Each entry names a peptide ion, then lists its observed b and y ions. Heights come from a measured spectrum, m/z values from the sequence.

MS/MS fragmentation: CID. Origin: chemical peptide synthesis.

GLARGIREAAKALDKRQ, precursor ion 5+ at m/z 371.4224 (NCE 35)
144.429 (1) [y3 3+],
147.076 (2) [y1],
171.113 (4) [b2],
216.140 (37) [y3 2+],
228.140 (1) [b5 2+],
242.150 (1) [b3],
242.157 (1) [b7 3+],
244.145 (2) [y6 3+],
273.653 (2) [y4 2+],
285.172 (1) [b8 3+],
286.843 (1) [y7 3+],
303.178 (7) [y2],
308.851 (1) [b9 3+],
310.522 (1) [y8 3+],
330.195 (3) [y5 2+],
334.201 (12) [y9 3+],
362.732 (24) [b7 2+],
365.714 (6) [y6 2+],
377.216 (1) [y10 3+],
398.907 (2) [b12 3+],
429.249 (1) [y11 3+],
429.761 (2) [y7 2+],
431.272 (4) [y3],
436.602 (3) [b13 3+],
455.272 (1) [b5],
462.772 (4) [b9 2+],
466.944 (1) [y12 3+],
474.944 (100) [b14 3+],
485.951 (3) [y13 3+],
498.291 (9) [b10 2+],
500.799 (1) [y9 2+],
546.299 (2) [y4],
562.338 (6) [b11 2+],
565.320 (1) [y10 2+],
568.357 (1) [b6],
569.676 (1) [b16 3+],
597.857 (1) [b12 2+],
599.359 (1) [y16 3+],
654.399 (1) [b13 2+],
659.383 (1) [y5],
711.912 (1) [b14 2+],
730.421 (1) [y6]

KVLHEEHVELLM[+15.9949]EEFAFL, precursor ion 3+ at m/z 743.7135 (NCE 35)
239.660 (1) [b4 2+],
279.170 (6) [y2],
304.182 (1) [b5 2+],
341.255 (1) [b3],
350.207 (1) [y3],
437.233 (1) [b7 2+],
478.314 (1) [b4],
486.767 (1) [b8 2+],
497.276 (1) [y4],
551.288 (1) [b9 2+],
607.356 (2) [b5],
607.830 (2) [b10 2+],
626.318 (1) [y5],
664.372 (5) [b11 2+],
736.399 (1) [b6],
737.890 (2) [b12 2+],
747.371 (1) [y12 2+],
755.361 (1) [y6],
802.411 (1) [b13 2+],
811.892 (1) [y13 2+],
866.932 (9) [b14 2+],
873.458 (1) [b7],
876.413 (1) [y14 2+],
902.396 (1) [y7],
940.467 (16) [b15 2+],
972.526 (1) [b8],
975.985 (100) [b16 2+],
1001.485 (1) [y16 2+],
1015.480 (1) [y8],
1049.519 (28) [b17 2+],
1101.569 (1) [b9],
1128.565 (1) [y9],
1214.653 (1) [b10],
1257.607 (1) [y10],
1327.737 (1) [b11],
1356.676 (1) [y11],
1493.734 (1) [y12]

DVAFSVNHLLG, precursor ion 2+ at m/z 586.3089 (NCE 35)
189.123 (2) [y2],
215.103 (3) [b2],
277.158 (1) [y5 2+],
286.140 (4) [b3],
302.207 (1) [y3],
370.208 (1) [y7 2+],
433.208 (4) [b4],
435.709 (2) [b8 2+],
439.266 (1) [y4],
443.743 (1) [y8 2+],
479.261 (5) [y9 2+],
492.251 (14) [b9 2+],
520.240 (2) [b5],
528.795 (1) [y10 2+],
548.793 (100) [b10 2+],
553.309 (4) [y5],
619.309 (1) [b6],
652.378 (2) [y6],
733.352 (1) [b7],
739.410 (10) [y7],
870.410 (3) [b8],
886.478 (6) [y8],
957.515 (6) [y9],
983.495 (26) [b9],
1056.584 (1) [y10],
1096.579 (1) [b10]

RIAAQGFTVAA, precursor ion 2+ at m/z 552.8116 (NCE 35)
161.092 (2) [y2],
260.160 (2) [y3],
270.192 (1) [b2],
299.177 (1) [b6 2+],
341.230 (2) [b3],
361.208 (4) [y4],
372.711 (1) [b7 2+],
412.267 (2) [b4],
423.235 (4) [b8 2+],
472.769 (34) [b9 2+],
508.277 (100) [y5],
508.288 (100) [b10 2+],
540.325 (4) [b5],
565.298 (1) [y6],
597.347 (1) [b6],
693.357 (2) [y7],
744.415 (10) [b7],
764.394 (1) [y8],
835.431 (1) [y9],
845.463 (7) [b8],
944.531 (20) [b9],
948.515 (1) [y10],
1015.568 (1) [b10]

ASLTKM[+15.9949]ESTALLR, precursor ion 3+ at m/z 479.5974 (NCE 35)
144.605 (1) [y2 2+],
159.076 (11) [b2],
175.119 (4) [y1],
201.147 (9) [y3 2+],
251.155 (2) [b5 2+],
272.160 (3) [b3],
287.190 (7) [y5 2+],
288.203 (18) [y2],
324.673 (2) [b6 2+],
330.706 (2) [y6 2+],
373.208 (8) [b4],
389.194 (14) [b7 2+],
395.227 (4) [y7 2+],
401.287 (47) [y3],
432.710 (26) [b8 2+],
472.324 (47) [y4],
483.234 (1) [b9 2+],
501.303 (6) [b5],
518.753 (30) [b10 2+],
532.792 (22) [y9 2+],
573.372 (38) [y5],
575.295 (17) [b11 2+],
583.316 (70) [y10 2+],
631.837 (8) [b12 2+],
639.858 (100) [y11 2+],
648.339 (3) [b6],
660.404 (10) [y6],
683.374 (13) [y12 2+],
777.381 (6) [b7],
789.446 (3) [y7],
864.413 (3) [b8],
936.482 (1) [y8],
965.461 (1) [b9],
1036.498 (1) [b10],
1064.577 (1) [y9]

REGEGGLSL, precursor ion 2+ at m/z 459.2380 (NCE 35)
132.102 (4) [y1],
219.134 (59) [y2],
265.122 (1) [b5 2+],
286.151 (2) [b2],
293.633 (1) [b6 2+],
332.218 (3) [y3],
343.172 (1) [b3],
350.175 (6) [b7 2+],
389.239 (1) [y4],
393.691 (63) [b8 2+],
446.261 (5) [y5],
472.215 (7) [b4],
529.237 (2) [b5],
575.304 (1) [y6],
586.258 (6) [b6],
632.325 (2) [y7],
699.342 (100) [b7],
761.368 (1) [y8],
786.374 (53) [b8]

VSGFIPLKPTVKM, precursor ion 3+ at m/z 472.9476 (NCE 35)
150.058 (1) [y1],
187.108 (12) [b2],
189.114 (1) [y3 2+],
244.129 (1) [b3],
278.153 (1) [y2],
288.165 (1) [y5 2+],
352.212 (1) [y6 2+],
377.222 (1) [y3],
391.198 (1) [b4],
408.754 (1) [y7 2+],
421.760 (1) [b8 2+],
457.281 (7) [y8 2+],
478.269 (1) [y4],
504.282 (2) [b5],
513.823 (5) [y9 2+],
520.811 (1) [b10 2+],
570.345 (1) [b11 2+],
575.322 (3) [y5],
615.868 (100) [y11 2+],
634.392 (2) [b12 2+],
659.384 (90) [y12 2+],
703.417 (1) [y6],
714.419 (1) [b7],
816.501 (1) [y7],
842.513 (1) [b8],
913.554 (5) [y8],
1026.638 (1) [y9],
1040.614 (1) [b10],
1139.682 (1) [b11]